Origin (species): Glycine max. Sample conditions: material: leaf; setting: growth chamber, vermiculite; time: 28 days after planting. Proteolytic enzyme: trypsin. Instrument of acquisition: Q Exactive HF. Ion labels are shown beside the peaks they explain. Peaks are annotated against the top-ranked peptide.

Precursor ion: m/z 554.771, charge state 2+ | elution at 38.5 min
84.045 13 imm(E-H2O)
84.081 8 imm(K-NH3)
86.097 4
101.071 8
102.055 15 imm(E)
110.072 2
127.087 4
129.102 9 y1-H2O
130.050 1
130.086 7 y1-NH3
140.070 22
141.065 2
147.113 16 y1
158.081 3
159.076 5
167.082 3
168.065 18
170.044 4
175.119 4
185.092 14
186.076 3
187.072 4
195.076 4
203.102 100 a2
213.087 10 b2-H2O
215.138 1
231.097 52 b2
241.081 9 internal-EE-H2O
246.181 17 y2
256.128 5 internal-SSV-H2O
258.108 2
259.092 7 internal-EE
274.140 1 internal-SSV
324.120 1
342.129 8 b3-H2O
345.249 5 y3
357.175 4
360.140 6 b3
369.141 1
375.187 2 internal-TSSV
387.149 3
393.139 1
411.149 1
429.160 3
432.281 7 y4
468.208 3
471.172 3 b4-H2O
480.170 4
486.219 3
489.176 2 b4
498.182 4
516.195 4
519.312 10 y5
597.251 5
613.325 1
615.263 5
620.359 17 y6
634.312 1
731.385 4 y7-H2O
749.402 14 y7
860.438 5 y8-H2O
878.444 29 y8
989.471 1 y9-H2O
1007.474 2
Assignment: TEEETSSVVK (99%)
Modifications: none
Elemental formula: C45H77N11O21
Calculated mass: 1107.5295 Da
Share of listed intensity explained: 71%
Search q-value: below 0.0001
Neutral mass: 1107.527 Da